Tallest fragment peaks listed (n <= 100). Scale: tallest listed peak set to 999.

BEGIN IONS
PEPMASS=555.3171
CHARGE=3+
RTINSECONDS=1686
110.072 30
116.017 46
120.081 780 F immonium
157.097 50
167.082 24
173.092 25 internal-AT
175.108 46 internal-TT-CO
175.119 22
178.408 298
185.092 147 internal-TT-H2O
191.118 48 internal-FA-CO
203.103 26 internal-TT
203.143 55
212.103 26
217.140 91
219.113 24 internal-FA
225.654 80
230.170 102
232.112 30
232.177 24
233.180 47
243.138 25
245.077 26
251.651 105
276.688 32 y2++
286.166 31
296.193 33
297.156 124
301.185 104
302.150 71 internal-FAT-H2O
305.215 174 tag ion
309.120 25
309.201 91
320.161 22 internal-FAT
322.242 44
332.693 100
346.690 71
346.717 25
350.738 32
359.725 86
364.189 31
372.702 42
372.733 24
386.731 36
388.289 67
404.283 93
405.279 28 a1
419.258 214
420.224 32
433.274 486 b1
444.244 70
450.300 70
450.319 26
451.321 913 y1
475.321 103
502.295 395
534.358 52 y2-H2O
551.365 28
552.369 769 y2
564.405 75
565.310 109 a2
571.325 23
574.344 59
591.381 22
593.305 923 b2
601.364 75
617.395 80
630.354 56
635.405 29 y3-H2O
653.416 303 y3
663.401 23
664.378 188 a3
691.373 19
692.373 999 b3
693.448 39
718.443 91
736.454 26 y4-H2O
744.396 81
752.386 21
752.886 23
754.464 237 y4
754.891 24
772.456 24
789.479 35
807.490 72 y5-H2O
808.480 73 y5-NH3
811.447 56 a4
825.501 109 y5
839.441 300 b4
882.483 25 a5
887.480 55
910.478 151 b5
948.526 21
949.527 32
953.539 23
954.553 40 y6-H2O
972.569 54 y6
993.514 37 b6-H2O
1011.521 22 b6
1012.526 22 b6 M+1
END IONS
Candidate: [+304.2071]-QC[+57.0215]VFATTTK[+304.2071]
Chance of being right: 0.99
Modifications: a TMTpro tag on the N-terminus, carbamidomethylation on C2 and a TMTpro tag on K9 | Formula: C61[13C]14H124N14[15N]4O21S | Precursor error: +2.1 ppm | Intensity explained: 65% | Protein's organism: Homo sapiens | Precursor neutral mass: 1662.929 Da | Stretches of unproven order: none

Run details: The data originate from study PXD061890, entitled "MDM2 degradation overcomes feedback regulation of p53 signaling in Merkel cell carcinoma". The sample under study is from Homo sapiens. Proteins were digested with trypsin. Spectra were recorded on Orbitrap Fusion Lumos using HCD fragmentation.